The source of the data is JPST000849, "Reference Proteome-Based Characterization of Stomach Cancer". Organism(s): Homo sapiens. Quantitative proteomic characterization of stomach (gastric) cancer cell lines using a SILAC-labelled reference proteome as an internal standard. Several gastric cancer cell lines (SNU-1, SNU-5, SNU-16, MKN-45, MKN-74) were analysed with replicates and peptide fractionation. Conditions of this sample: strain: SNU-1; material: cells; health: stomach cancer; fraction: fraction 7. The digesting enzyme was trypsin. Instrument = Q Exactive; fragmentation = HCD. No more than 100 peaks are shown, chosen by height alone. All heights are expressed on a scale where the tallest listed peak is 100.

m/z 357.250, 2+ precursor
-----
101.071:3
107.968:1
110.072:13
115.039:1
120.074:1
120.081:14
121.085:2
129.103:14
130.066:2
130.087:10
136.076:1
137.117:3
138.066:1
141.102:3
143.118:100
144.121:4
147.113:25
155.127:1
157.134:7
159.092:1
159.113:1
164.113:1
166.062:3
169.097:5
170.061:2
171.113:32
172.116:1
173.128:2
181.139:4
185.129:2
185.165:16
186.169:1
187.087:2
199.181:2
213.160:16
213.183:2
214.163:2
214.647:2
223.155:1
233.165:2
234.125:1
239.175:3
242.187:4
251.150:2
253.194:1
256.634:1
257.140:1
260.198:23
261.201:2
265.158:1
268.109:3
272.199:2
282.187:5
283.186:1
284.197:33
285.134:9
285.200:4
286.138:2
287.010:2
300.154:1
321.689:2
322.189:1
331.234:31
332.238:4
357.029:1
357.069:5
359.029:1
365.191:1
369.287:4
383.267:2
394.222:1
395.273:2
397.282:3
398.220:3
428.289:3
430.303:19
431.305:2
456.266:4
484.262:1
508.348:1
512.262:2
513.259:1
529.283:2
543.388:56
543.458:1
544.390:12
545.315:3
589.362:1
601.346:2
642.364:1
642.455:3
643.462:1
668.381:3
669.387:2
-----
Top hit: AVLVALK
Probability correct: 98%
Runners-up: none found
PTMs: none; Backbone bonds with an ion: 6 of 6; Observed mass: 712.485 Da
What each peak is:
  129.103 y1-H2O
  130.087 y1-NH3
  143.118 a2
  144.121 a2+i
  147.113 y1
  157.134 internal AL-CO
  171.113 b2
  172.116 b2+i
  185.129 internal AL
  185.165 internal VL-CO
  186.169 internal VL-CO+i
  213.160 internal VL
  214.163 internal VL+i
  242.187 y2-H2O
  260.198 y2
  261.201 y2+i
  272.199 y5^2
  284.197 b3
  285.200 b3+i
  331.234 y3
  332.238 y3+i
  383.267 b4
  397.282 internal LVAL
  430.303 y4
  431.305 y4+i
  543.388 y5
  544.390 y5+i
  642.455 y6
  643.462 y6+i